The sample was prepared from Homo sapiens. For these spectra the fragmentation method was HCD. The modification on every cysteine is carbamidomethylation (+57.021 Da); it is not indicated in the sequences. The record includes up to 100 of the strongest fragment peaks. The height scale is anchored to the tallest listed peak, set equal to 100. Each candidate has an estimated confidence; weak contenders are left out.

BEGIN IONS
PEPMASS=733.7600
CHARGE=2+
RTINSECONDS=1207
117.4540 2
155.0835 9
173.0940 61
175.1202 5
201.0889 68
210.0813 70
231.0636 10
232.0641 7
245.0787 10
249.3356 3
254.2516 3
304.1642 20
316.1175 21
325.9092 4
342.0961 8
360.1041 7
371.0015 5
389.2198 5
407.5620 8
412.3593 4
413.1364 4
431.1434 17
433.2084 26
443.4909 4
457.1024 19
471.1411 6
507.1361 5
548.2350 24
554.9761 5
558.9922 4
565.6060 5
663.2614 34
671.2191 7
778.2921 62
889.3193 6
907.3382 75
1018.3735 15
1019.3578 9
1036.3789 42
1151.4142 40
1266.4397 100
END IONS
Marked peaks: y1 (175.1202) | y2 (304.1642) | y3 (433.2084) | y4 (548.2350) | y5 (663.2614) | y6 (778.2921) | y7 (907.3382) | y8 (1036.3789) | y9 (1151.4142) | y10 (1266.4397) | b2 (201.0889) | b3 (316.1175) | b4 (431.1434) | y7-H2O (889.3193) | y8-H2O (1018.3735) | y8-NH3 (1019.3578) | b4-H2O (413.1364) | b6-H2O (671.2191) | a2 (173.0940) | int DD (231.0636) | int ED (245.0787) | int EDD-H2O (342.0961) | int EDD (360.1041)
Hits: {"AEDDEEDDDEER": "very high"}
Molecular formula: C54H79N15O33; Theoretical neutral mass: 1465.4965 Da; Intensity explained: 80%; Cleavages seen: 10 of 11; Protein match: C-Jun-amino-terminal kinase-interacting protein 1 (MAPK8IP1, Q9UQF2); Position in protein: 106-117; Species: Homo sapiens; Neutral mass: 1465.505 Da; Order not shown by the fragments: A1-E2